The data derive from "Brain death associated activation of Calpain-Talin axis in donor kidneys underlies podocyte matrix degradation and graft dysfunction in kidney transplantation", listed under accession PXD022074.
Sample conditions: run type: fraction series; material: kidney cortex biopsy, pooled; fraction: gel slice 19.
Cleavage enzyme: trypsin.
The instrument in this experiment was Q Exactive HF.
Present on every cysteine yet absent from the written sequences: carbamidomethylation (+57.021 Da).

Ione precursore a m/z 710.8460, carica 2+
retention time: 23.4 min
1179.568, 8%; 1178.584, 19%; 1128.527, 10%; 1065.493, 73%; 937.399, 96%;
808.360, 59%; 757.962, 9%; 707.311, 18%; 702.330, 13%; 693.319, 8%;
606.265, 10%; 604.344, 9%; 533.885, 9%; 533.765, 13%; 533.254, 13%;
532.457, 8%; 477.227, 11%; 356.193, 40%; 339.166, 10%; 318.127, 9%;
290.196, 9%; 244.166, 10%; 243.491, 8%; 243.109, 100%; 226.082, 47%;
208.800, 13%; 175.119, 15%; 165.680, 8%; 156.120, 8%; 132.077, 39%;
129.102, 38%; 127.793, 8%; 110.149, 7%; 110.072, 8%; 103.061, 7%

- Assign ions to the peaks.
  y1 +R (175.119), y4 +AAC (477.227), y5 +E (606.265), y6 +T (707.311), y7 +T (808.360), y8 +E (937.399), y9 +K (1065.493), y9^2 (533.254), y10 +L (1178.584), b2 +NQ (243.109), b3 +L (356.193), y2-NH3 (318.127), b2-NH3 (226.082), b3-NH3 (339.166), precursor-NH3^2 (702.330)

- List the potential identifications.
  #1 NQLKETTEAACR (confidence 0.99)

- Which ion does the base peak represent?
  The annotation at m/z 243.109 is b2, which stands for the first 2 residues (NQ), charge 1+.

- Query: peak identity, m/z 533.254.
  The peak at m/z 533.254 belongs to y9^2, i.e. the last 9 residues (KETTEAACR), charge 2+.